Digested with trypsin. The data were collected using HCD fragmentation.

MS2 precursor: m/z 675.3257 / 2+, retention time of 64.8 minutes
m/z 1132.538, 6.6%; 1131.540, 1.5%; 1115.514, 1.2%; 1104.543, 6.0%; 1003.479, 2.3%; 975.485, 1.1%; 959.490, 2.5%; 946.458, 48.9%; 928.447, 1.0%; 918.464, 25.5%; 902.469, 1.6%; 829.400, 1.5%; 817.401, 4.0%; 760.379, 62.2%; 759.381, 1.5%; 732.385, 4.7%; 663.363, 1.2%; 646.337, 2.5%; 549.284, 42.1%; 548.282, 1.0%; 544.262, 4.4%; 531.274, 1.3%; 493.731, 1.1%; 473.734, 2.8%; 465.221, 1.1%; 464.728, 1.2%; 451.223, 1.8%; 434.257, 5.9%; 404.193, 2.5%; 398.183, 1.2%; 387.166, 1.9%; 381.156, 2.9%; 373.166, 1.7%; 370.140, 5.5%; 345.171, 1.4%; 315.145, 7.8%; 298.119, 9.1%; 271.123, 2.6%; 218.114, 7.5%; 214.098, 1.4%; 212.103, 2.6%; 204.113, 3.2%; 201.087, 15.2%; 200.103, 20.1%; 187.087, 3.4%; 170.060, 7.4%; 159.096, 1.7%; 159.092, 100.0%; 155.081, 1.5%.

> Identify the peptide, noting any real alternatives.
[TMTpro]-EDPNWWQA [99%]

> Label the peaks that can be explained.
mz,ion
159.092,immonium W
200.103,y2-H2O
201.087,y2-NH3
212.103,internal-PN
218.114,y2
315.145,internal-WQ
345.171,internal-WW-CO
373.166,internal-WW
387.166,y3-NH3
398.183,internal-PNW
404.193,y3
434.257,b1
531.274,b2-H2O
549.284,b2
646.337,b3
732.385,a4
760.379,b4
918.464,a5
928.447,b5-H2O
946.458,b5
1104.543,a6
1115.514,b6-NH3
1132.538,b6